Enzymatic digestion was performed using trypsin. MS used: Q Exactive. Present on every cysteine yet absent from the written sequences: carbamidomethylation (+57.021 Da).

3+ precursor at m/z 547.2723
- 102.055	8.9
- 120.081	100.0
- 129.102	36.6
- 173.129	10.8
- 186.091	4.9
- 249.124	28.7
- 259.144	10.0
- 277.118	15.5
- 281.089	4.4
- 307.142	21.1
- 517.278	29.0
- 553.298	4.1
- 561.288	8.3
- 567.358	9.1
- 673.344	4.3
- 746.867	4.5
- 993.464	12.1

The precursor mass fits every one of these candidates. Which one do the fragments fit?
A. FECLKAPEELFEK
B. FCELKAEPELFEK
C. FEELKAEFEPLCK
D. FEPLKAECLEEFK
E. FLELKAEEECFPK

Choose C, FEELKAEFEPLCK. Matched fragment ions of the b and y series: 2 for A, 1 for B, 7 for C, 2 for D and 1 for E.

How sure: 0.99
Matched peaks: 307.142 y2; 517.278 y4; 259.144 y4++; 993.464 y8; 561.288 y9++; 746.867 y12++; 277.118 b2; 129.102 y1-H2O; 673.344 y11-H2O++; 249.124 a2; 102.055 imm(E); 120.081 imm(F)